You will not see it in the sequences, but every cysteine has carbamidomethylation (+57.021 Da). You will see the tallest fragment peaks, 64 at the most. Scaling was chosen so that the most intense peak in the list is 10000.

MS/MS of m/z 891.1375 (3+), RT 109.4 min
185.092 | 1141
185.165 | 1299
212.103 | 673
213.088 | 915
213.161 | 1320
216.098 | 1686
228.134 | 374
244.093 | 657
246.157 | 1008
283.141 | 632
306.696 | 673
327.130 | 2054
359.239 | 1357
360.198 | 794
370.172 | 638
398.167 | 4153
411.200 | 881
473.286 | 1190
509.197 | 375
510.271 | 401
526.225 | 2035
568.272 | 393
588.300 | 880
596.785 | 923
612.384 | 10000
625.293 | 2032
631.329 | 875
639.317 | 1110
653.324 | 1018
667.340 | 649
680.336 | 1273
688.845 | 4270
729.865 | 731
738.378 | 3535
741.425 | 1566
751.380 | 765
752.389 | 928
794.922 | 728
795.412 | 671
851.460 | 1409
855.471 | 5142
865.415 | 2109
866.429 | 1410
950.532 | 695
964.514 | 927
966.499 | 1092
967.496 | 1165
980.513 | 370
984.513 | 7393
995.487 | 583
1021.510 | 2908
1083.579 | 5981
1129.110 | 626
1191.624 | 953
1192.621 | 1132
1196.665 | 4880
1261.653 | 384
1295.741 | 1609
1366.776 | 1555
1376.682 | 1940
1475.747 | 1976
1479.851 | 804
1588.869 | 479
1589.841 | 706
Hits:
1. DPNAQVIESHTLAVLVENEPGVLAR (99%)
Modified residues: none | Formula: C116H191N33O39 | Calculated monoisotopic mass: 2670.3977 Da | Error: -2.6 ppm | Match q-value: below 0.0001 | Protein's organism: Paracoccus denitrificans | Neutral mass: 2670.391 Da
Fragment assignments: a2 = 185.09 | int VI-28 = 185.17 | int PN = 212.10 | b2 = 213.09 | int VI = 213.16 | int EN-28 = 216.10 | int QV = 228.13 | int EN = 244.09 | y2 = 246.16 | int PNA = 283.14 | y6^2 = 306.70 | b3 = 327.13 | y3 = 359.24 | a4 = 370.17 | b4 = 398.17 | int PNAQ = 411.20 | b5-17 = 509.20 | int PNAQV = 510.27 | b5 = 526.23 | b11^2 = 596.79 | y6 = 612.38 | b6 = 625.29 | b12^2 = 653.32 | b13-17^2 = 680.34 | b13^2 = 688.85 | b14-17^2 = 729.87 | b7 = 738.38 | y7 = 741.43 | b15^2 = 794.92 | y8 = 855.47 | y9-18 = 966.50 | y9-18 13C = 967.50 | y9 = 984.51 | b19-18^2 = 1021.51 | y10 = 1083.58 | y21-17^2 = 1129.11 | y11 = 1196.67 | y12 = 1295.74 | y13 = 1366.78 | b13 = 1376.68 | b14 = 1475.75 | y14 = 1479.85

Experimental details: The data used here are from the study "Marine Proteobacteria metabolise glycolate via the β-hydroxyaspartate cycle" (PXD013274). Source species: Paracoccus denitrificans PD1222. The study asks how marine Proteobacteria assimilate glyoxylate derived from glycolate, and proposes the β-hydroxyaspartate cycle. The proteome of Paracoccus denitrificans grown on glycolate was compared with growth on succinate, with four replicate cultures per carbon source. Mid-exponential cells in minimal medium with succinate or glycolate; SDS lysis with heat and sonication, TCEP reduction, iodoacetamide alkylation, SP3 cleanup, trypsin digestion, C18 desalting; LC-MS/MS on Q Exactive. Sample details: strain: PD1222; material: cells; time: mid-exponential phase; extract: SDS lysate, tryptic peptides (SP3). The digestion used trypsin. Run on Q Exactive.